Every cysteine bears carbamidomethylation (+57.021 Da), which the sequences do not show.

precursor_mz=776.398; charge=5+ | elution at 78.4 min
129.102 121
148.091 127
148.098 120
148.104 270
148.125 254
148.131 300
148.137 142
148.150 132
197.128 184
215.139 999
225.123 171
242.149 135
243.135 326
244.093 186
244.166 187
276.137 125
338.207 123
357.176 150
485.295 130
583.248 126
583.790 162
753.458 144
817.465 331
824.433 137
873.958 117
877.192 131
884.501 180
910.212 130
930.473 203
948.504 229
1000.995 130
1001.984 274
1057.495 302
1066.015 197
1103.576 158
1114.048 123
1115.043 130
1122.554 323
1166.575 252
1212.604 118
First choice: EIIQDVTLHDLDVANARPQGGQDILSMMGQLM(+15.99)KPK [0.55]
Neutral mass: 3876.954 Da
Labelled peaks:
- 129.102: y1-H2O
- 215.139: a2
- 225.123: b2-H2O
- 243.135: b2
- 244.166: y2
- 338.207: b3-H2O
- 357.176: int IQD
- 583.248: int PQGGQD
- 583.790: y10^2
- 753.458: y7-CH4SO
- 817.465: y7
- 884.501: y8-CH4SO
- 930.473: y17-H2O^2
- 948.504: y8
- 1166.575: y10
- 1212.604: y33^3

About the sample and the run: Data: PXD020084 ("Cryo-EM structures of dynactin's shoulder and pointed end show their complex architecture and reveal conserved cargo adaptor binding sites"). Sample from Homo sapiens. Sample details: run type: fraction series; material: purified dynactin complex from brain; treatment: BS3 crosslinking; dose: 1.5 mM BS3; time: 2 hours crosslinking at 4 °C; extract: strong cation exchange crosslink enrichment; fraction: SCX fractions 18-19. The peptides result from digestion with trypsin. What were the spectra measured on? Orbitrap Fusion Lumos.